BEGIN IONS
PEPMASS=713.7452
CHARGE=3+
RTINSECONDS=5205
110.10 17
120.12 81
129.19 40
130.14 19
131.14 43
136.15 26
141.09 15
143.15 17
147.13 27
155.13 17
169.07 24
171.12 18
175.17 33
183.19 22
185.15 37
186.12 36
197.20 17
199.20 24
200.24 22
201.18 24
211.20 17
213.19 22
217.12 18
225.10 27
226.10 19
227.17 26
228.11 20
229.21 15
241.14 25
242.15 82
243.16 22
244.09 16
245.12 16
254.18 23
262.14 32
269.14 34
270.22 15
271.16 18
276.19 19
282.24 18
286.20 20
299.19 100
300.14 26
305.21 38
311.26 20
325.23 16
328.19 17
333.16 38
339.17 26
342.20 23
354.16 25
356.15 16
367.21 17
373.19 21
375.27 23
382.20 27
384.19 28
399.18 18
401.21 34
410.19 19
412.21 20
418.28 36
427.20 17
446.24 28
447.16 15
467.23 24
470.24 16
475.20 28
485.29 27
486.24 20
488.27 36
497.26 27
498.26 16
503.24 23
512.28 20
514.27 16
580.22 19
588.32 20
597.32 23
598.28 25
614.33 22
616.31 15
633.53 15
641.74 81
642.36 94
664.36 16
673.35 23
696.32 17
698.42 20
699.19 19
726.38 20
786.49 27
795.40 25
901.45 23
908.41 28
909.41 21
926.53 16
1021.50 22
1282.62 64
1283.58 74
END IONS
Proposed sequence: IQGIGAGFIPGNLDLK(+57.02)LIDK - 70%
Observed mass: 2138.214 Da
Marked peaks: Imm-F at 120.12; y1-H2O at 129.19; y1 at 147.13; b2-NH3 at 225.10; b2 at 242.15; y2 at 262.14; a3 at 271.16; b3 at 299.19; y3 at 375.27; b4 at 412.21; y4 at 488.27; a6 at 512.28; b7 at 597.32; y11²⁺ at 642.36; y5 at 673.35; y12²⁺ at 698.42; b8-H2O at 726.38; y6 at 786.49; y7 at 901.45; y11 at 1282.62

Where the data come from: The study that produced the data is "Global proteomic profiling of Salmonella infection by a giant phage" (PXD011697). Species sampled: Salmonella phage SPN3US. Sample conditions: material: cells; medium: M9CA medium with glucose. The digestion used trypsin. The data come from Orbitrap Fusion Lumos. Low-resolution MS/MS; allow 0.5 m/z on fragment masses.